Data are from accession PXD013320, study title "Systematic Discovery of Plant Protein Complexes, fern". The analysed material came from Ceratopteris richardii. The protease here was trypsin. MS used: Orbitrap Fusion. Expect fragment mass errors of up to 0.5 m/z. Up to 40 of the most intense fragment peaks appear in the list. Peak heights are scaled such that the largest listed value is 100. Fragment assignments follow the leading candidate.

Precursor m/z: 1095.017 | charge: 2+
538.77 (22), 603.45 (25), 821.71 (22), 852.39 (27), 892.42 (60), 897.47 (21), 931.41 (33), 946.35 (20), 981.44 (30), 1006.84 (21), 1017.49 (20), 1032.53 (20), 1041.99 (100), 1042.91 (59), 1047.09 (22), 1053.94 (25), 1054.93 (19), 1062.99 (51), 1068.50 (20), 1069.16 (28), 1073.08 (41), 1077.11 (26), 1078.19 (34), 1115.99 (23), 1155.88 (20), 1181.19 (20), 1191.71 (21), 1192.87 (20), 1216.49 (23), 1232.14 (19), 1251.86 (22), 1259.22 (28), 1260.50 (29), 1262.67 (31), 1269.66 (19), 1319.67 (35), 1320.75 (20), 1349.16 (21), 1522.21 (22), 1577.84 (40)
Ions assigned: 603.45: y5, 852.39: b10-H2O, 892.42: y8, 946.35: y19++, 981.44: y20++, 1191.71: y11, 1192.87: y11 isotope, 1262.67: y12, 1269.66: a15, 1319.67: y13, 1320.75: y13 isotope, 1577.84: y16
Putative peptide: GGLAQGQGSNGAGLEAAM(ox)DIAER
P(correct): 90%
Bonds covered: 8 of 22
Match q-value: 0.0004